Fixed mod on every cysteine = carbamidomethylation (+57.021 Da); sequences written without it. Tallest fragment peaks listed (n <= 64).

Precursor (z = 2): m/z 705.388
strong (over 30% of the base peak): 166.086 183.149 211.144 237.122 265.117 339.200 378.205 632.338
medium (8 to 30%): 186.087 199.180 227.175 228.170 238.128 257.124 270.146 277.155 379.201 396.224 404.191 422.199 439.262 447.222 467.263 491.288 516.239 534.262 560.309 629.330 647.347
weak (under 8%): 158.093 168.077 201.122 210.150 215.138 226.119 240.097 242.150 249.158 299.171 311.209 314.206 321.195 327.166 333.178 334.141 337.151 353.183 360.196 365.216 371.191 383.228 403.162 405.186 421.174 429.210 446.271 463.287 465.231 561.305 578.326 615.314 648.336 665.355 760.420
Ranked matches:
#1 FLNKEITSVGSSK (probable, 85%)
Mods: none
Calculated monoisotopic mass: 1408.7562 Da
Intensity explained: 19%
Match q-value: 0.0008
Source protein: Translation initiation factor eIF2B subunit delta (EIF2B4, Q9UI10)
Position in protein: 279-291
Organism: Homo sapiens
Precursor neutral mass: 1408.761 Da
Order not shown by the fragments: F1-E5, T7-S8, G10-K13
What each peak is: 333.178: y7++; 360.196: y4-H2O; 378.205: y4; 467.263: b8++; 615.314: b5-NH3; 632.338: b5; 647.347: y7-H2O; 648.336: y7-NH3; 665.355: y7; 760.420: y8-H2O

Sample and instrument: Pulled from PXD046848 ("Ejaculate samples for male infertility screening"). Organism: Homo sapiens. Sample conditions: material: spermatozoa; clinical group: healthy normozoospermic fertile. Peptides were generated by digestion with trypsin. Instrument of acquisition: Q Exactive HF.